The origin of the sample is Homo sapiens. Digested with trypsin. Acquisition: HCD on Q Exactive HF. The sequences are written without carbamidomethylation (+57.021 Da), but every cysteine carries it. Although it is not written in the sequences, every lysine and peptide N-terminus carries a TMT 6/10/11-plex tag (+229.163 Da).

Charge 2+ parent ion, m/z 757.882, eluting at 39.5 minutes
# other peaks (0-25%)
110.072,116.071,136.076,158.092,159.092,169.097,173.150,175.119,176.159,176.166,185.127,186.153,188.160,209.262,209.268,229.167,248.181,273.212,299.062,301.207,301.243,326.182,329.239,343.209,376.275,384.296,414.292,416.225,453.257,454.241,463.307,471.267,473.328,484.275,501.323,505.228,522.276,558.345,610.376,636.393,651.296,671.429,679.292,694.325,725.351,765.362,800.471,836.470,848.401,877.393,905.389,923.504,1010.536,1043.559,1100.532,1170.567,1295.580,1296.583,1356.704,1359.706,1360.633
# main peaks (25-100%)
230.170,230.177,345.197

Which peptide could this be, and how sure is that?
N[Deamidated]CSSPEFSK (confidence 99%)

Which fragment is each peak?
cleaved tag (230.17); b1 (345.20); y1 (376.28); y2 (463.31); b2 (505.23); y3 (610.38); a4 (651.30); b4 (679.29); y5 (836.47); a6 (877.39); b6 (905.39); y6 (923.50); y7 (1010.54); y8 (1170.57)

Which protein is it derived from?
Copine-1 (CPNE1, Q99829), residues 52 to 60.